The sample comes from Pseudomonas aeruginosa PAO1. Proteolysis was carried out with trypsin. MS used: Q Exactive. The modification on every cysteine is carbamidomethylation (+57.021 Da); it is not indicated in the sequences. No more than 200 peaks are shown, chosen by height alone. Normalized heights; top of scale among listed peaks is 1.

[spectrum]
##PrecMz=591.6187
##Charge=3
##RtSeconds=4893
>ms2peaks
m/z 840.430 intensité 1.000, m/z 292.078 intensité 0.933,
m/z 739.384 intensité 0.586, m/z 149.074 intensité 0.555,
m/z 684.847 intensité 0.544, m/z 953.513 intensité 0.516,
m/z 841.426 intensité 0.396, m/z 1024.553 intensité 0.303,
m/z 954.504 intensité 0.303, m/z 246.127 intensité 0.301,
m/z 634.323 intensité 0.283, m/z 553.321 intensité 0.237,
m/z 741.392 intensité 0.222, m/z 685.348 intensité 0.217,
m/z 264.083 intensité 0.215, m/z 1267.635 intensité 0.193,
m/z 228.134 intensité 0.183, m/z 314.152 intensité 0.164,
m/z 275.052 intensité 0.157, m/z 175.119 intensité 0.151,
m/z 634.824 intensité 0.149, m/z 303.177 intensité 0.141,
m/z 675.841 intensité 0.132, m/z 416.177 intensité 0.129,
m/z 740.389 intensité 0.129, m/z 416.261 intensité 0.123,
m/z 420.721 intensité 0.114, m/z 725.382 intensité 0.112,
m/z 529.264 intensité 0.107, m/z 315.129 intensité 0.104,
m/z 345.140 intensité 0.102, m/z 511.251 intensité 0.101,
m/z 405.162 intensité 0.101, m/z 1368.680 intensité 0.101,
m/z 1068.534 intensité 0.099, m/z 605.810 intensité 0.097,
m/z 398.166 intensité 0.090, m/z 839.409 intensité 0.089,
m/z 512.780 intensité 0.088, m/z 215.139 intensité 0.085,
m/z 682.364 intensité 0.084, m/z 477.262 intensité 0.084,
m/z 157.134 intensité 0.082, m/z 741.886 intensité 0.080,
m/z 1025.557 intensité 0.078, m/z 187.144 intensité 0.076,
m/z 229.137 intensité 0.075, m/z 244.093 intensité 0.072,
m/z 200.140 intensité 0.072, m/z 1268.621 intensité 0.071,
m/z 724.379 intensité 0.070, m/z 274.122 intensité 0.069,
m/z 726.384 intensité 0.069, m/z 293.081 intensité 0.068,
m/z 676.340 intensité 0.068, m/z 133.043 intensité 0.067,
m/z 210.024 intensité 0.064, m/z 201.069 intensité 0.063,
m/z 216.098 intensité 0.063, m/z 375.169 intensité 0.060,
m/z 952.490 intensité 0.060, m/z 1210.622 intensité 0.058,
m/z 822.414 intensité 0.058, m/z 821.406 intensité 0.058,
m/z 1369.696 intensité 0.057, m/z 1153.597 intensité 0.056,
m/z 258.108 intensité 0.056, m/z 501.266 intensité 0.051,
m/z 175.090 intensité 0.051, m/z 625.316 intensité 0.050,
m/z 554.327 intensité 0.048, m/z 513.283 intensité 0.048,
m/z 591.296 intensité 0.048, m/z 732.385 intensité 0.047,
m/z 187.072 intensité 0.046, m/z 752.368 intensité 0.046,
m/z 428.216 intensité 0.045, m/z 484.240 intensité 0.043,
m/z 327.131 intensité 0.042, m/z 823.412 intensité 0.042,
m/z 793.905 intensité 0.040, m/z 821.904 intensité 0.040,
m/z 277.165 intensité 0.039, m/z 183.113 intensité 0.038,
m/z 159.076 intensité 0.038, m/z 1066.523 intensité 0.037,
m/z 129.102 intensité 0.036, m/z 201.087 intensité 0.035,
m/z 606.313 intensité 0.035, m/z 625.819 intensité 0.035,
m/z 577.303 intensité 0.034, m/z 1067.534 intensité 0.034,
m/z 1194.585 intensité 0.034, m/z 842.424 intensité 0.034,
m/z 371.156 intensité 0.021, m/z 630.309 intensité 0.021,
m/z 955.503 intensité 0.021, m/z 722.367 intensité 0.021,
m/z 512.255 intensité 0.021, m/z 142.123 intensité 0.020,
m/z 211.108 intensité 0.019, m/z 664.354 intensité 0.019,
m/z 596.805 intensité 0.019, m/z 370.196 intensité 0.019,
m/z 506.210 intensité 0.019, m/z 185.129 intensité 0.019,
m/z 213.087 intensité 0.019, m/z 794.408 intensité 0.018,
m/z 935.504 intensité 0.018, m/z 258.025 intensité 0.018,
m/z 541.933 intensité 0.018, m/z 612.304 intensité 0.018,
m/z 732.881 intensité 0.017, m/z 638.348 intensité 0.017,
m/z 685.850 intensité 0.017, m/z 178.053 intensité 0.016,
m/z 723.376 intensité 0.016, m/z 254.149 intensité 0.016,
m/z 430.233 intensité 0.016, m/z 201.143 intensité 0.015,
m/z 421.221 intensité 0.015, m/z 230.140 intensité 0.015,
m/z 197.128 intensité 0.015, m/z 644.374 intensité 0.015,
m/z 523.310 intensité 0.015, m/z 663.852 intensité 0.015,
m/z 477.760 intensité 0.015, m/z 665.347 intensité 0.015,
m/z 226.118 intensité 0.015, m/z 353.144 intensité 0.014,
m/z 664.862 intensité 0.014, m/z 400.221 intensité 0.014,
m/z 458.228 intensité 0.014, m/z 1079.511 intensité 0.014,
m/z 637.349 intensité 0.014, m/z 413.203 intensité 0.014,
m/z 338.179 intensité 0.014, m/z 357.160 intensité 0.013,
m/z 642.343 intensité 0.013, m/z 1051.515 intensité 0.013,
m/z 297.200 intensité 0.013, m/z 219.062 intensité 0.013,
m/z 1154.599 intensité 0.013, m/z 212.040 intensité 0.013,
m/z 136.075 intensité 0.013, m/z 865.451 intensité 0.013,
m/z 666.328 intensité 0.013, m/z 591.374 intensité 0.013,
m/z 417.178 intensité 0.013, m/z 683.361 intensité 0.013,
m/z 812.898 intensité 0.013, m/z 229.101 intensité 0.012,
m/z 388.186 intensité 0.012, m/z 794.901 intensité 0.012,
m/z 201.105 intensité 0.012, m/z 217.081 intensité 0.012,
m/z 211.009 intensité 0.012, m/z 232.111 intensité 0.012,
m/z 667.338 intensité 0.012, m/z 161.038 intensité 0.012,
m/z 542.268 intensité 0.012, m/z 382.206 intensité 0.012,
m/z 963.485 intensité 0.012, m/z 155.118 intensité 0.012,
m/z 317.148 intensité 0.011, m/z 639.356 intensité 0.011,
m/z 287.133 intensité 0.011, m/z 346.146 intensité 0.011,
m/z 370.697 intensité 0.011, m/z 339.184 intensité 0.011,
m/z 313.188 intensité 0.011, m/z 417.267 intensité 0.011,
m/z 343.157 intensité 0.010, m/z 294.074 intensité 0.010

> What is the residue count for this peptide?
16 residues in total.

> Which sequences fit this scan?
{"MCITGGEALTGEHLQR": "99%"}

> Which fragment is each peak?
* 175.119 = y1
* 303.177 = y2
* 416.261 = y3
* 553.321 = y4
* 277.165 = y4++
* 682.364 = y5
* 739.384 = y6
* 370.196 = y6++
* 840.430 = y7
* 420.721 = y7++
* 953.513 = y8
* 477.262 = y8++
* 1024.553 = y9
* 512.780 = y9++
* 1153.597 = y10
* 577.303 = y10++
* 1210.622 = y11
* 605.810 = y11++
* 1267.635 = y12
* 634.323 = y12++
* 1368.680 = y13
* 684.847 = y13++
* 741.392 = y14++
* 821.406 = y15++
* 292.078 = b2
* 405.162 = b3
* 506.210 = b4
* 664.354 = y5-H2O
* 822.414 = y7-H2O
* 935.504 = y8-H2O
* 596.805 = y11-H2O++
* 625.316 = y12-H2O++
* 675.841 = y13-H2O++
* 732.385 = y14-H2O++
* 812.898 = y15-NH3++
* 264.083 = a2
* 157.134 = int. AL-CO
* 159.076 = int. TG
* 185.129 = int. AL
* 187.072 = int. GE
* 187.144 = int. IT-CO
* 197.128 = int. IT-H2O
* 201.087 = int. EA
* 215.139 = int. IT
* 216.098 = int. TGG
* 244.093 = int. GGE
* 246.127 = int. CI-CO
* 258.108 = int. GEA
* 274.122 = int. CI
* 315.129 = int. GGEA
* 345.140 = int. TGGE
* 357.160 = int. CIT-H2O
* 375.169 = int. CIT
* 133.043 = imm(C(cam))
* 293.081 = b2 isotope
* 346.146 = int. TGGE isotope
* 370.697 = y6++ isotope
* 417.267 = y3 isotope
* 421.221 = y7++ isotope
* 477.760 = y8++ isotope
* 513.283 = y9++ isotope
* 554.327 = y4 isotope
* 606.313 = y11++ isotope
* 625.819 = y12-H2O++ isotope
* 634.824 = y12++ isotope
* 676.340 = y13-H2O++ isotope
* 683.361 = y5 isotope
* 685.348 = y13++ isotope
* 685.850 = y13++ 2nd isotope
* 732.881 = y14-H2O++ isotope
* 740.389 = y6 isotope
* 821.904 = y15++ isotope
* 823.412 = y7-H2O isotope
* 841.426 = y7 isotope
* 842.424 = y7 2nd isotope
* 1025.557 = y9 isotope
* 1154.599 = y10 isotope

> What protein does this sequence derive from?
PvdL (pvdL, Q9I157), residues 2450 to 2465.

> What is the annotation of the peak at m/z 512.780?
The ion at m/z 512.780 is y9++, corresponding to the last 9 residues (ALTGEHLQR), charge 2+.